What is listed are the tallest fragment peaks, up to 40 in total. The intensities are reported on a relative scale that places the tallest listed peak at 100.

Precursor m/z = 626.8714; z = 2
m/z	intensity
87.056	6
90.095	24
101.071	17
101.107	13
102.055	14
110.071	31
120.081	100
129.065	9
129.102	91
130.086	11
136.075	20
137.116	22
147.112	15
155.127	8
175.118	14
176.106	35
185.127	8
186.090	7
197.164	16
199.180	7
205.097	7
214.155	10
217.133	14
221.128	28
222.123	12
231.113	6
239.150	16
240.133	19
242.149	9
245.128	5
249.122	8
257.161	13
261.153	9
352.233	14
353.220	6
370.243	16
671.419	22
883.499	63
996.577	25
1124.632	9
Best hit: KQLPDAQLLAR, 99%
Elemental formula: C55H97N17O16
Calculated mass: 1251.7299 Da
Share of listed intensity explained: 32%
From protein: Prostaglandin G/H synthase 1 (PTGS1, P23219)
Identified fragments:
| m/z | ion |
|---|---|
| 101.071 | Imm-Q |
| 101.107 | a1 |
| 175.118 | y1 |
| 239.150 | b2-H2O |
| 240.133 | b2-NH3 |
| 257.161 | b2 |
| 352.233 | b3-H2O |
| 353.220 | b3-NH3 |
| 370.243 | b3 |
| 671.419 | y6 |
| 883.499 | y8 |
| 996.577 | y9 |
| 1124.632 | y10 |

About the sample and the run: The sample was taken from Homo sapiens. Conditions of this sample: method: SILAC spike-in standard, Q Exactive LC-MS/MS. Digest: trypsin. Frag. method: HCD.